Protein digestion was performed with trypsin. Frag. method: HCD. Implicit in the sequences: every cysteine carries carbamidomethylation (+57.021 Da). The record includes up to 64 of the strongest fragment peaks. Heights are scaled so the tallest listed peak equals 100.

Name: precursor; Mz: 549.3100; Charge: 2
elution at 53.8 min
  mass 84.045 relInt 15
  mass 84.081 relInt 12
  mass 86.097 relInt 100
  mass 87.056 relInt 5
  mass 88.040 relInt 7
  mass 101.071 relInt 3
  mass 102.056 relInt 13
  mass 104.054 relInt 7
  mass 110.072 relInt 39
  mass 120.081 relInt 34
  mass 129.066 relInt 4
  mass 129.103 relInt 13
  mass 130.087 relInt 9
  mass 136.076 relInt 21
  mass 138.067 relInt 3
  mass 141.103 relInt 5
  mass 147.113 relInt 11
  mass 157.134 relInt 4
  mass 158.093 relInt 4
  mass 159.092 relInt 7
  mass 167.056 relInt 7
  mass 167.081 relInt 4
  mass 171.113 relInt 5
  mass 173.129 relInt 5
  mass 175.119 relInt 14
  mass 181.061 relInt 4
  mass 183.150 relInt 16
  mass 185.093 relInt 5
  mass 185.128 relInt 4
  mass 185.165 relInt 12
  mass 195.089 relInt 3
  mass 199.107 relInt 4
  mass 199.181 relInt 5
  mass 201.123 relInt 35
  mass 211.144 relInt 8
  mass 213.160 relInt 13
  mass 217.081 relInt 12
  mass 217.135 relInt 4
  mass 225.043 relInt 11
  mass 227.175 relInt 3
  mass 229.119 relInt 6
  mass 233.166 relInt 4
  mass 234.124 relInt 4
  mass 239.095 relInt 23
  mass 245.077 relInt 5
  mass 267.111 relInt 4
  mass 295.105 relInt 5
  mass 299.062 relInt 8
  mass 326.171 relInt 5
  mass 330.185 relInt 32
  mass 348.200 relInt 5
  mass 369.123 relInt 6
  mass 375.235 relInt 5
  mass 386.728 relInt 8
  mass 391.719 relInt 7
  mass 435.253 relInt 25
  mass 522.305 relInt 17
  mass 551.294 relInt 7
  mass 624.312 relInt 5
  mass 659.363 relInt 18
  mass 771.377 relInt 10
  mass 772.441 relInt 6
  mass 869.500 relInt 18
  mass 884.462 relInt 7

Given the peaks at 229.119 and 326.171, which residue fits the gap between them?
For a gap of 97.052, the match is proline (P), with residue mass 97.053.

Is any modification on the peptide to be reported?
No, there is none to report.

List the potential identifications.
- DLPLHFSIR - 99%

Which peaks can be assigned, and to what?
86.097 immonium L/I | 88.040 a1 | 110.072 immonium H | 120.081 immonium F | 158.093 y1-NH3 | 175.119 y1 | 183.150 internal-LP-CO | 201.123 a2 | 211.144 internal-LP | 229.119 b2 | 326.171 b3 | 330.185 y5²⁺ | 375.235 y3 | 386.728 y6²⁺ | 435.253 y7²⁺ | 522.305 y4 | 659.363 y5 | 772.441 y6 | 869.500 y7

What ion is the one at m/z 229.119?
What appears at m/z 229.119 is b2, namely the first 2 residues (DL), charge 1+.

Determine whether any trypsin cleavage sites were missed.
Count: 0.

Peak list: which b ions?
b2 and b3.